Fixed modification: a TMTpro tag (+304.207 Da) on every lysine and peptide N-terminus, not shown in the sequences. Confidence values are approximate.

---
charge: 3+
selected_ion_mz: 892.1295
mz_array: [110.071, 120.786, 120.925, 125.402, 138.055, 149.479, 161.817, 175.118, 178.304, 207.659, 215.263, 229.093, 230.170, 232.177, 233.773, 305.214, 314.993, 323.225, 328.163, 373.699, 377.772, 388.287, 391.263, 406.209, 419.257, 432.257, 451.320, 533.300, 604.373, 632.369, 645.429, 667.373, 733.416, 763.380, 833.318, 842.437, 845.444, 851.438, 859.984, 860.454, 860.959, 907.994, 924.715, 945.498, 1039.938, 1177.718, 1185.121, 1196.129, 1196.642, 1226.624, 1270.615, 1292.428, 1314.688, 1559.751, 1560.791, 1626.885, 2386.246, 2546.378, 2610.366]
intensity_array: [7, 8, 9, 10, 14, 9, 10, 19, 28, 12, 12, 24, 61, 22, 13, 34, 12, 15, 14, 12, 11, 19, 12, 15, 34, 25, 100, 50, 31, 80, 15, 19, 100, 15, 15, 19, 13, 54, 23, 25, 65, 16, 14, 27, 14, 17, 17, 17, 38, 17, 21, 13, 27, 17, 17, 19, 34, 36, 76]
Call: NNVTPDM[+15.9949]M[+15.9949]EEMYKK, 0.80 or NNVTPDMM[+15.9949]EEM[+15.9949]YKK, 0.10 or NNVTPDM[+15.9949]MEEM[+15.9949]YKK, 0.10
The fragments leave the site open.
Protein: Large ribosomal subunit protein uL18 (Rpl5, P47962) | Protein's organism: Mus musculus
Fragment matches (best match):
  451.32 y1
  1177.72 y4
  419.26 b1
  533.30 b2
  632.37 b3
  733.42 b4
  945.50 b6
  391.26 a1
  604.37 a3
  305.21 intact tag

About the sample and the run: Sampled organism(s): Mus musculus. Conditions of this sample: strain: C57BL/6J; genotype: wild type; mixed in run: ages 6, 15, 24 and 30 months. Proteins were digested with trypsin. The mass spectrometer used for acquisition was Orbitrap Fusion Lumos.